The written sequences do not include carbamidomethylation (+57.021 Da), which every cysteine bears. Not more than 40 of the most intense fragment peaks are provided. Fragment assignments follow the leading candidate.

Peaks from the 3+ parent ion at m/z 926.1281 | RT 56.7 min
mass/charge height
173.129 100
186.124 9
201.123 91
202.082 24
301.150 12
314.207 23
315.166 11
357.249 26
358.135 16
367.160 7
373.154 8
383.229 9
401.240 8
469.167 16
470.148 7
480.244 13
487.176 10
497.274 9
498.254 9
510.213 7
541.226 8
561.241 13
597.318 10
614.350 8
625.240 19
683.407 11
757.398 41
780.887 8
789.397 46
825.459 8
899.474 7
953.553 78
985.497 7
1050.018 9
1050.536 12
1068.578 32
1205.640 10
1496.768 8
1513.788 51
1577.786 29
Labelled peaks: 357.25 = y3+ | 683.41 = y6+ | 953.55 = y8+ | 1068.58 = y9+ | 1205.64 = y10+ | 1577.79 = y13+ | 789.40 = y13++ | 201.12 = b2+ | 314.21 = b3+ | 401.24 = b4+ | 614.35 = b6+ | 1513.79 = y13-CH4SO+ | 757.40 = y13-CH4SO++ | 780.89 = y13-NH3++ | 383.23 = b4-H2O+ | 497.27 = b5-H2O+ | 498.25 = b5-NH3+ | 597.32 = b6-NH3+ | 173.13 = a2+ | 202.08 = int. SN | 301.15 = int. SNV | 315.17 = int. LSN | 358.14 = int. GDNA | 373.15 = int. PM(+15.99)Q | 510.21 = int. PM(+15.99)QH | 625.24 = int. PM(+15.99)QHN(+0.98)
First choice: SLLSNVEGDNAVPM(+15.99)QHN(+0.98)NRPTQPLK
Confidence in the match: probable
Mass error: +0.5 ppm; Matched intensity: 84%; Protein: Carbonic anhydrase 1 (CA1, P00915); Measured neutral mass: 2775.362 Da; Order taken from the database: S1-L2, N5-V6, E7-V12, P13-Q15, N18-R19, P20-Q22, P23-K25

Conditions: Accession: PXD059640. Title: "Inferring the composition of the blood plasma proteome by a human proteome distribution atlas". Sample organism: Homo sapiens. Digestion enzyme: trypsin. Instrument used: Q Exactive. Fragmentation used: HCD.